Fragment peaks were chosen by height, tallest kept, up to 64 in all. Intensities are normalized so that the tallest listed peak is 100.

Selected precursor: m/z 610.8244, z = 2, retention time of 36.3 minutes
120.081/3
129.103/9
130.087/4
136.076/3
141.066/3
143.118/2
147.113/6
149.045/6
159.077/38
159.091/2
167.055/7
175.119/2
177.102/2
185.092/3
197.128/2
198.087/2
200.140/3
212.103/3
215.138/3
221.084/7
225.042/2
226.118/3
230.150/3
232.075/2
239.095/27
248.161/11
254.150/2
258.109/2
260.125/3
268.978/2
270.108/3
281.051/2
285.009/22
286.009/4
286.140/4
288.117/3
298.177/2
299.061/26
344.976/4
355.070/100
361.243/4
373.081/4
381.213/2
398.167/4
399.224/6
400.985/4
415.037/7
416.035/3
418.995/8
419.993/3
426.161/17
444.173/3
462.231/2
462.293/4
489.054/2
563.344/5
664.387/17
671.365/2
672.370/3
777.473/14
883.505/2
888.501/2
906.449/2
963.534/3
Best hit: QEE(cam)IM(ox)KKNK
P(correct): 25%
Neutral mass: 1219.634 Da
Annotation:
- y1-H2O, 129.103
- y1-NH3, 130.087
- y1, 147.113
- b2, 258.109
- b3-H2O, 426.161
- b3, 444.173
- y5, 664.387
- y6, 777.473
- y7, 963.534

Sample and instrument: The proteins were cleaved with trypsin. Acquisition details: instrument Q Exactive HF, fragmentation HCD.